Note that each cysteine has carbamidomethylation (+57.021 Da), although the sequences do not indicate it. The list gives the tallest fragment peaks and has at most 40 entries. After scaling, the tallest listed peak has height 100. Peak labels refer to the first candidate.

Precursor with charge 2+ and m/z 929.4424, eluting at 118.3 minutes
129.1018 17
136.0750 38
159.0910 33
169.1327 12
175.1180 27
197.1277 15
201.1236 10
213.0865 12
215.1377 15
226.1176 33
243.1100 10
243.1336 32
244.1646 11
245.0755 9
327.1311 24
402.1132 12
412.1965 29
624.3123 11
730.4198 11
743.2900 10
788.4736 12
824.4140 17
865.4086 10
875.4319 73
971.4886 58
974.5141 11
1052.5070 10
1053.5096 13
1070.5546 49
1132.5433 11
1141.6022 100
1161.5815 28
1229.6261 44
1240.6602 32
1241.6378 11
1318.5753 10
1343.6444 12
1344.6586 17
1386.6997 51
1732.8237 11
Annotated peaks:
175.1180	y1 +R
624.3123	y5
824.4140	y7 +SL
971.4886	y8 +F
1070.5546	y9 +V
1141.6022	y10 +A
1240.6602	y11 +V
245.0755	b2 +ED
136.0750	Y immonium
Leading candidate: EDMNQVAVFSLATNYR (99%)
Mods: none
Monoisotopic mass: 1856.8727 Da
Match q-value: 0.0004
Protein match: Single-stranded DNA-binding protein (MEDL_68606, A0A8S3VKU0)
Protein positions: 52-67
Taxon: Mytilus edulis
Measured neutral mass: 1856.870 Da

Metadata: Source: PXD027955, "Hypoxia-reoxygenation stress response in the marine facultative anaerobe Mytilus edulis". The sample comes from Mytilus edulis. Conditions of this sample: material: digestive gland mitochondria; extract: phosphoprotein enrichment; treatment: hypoxia-reoxygenation (10 min anoxia, 15 min reoxygenation). Cleavage enzyme: trypsin. The instrument in this experiment was Q Exactive.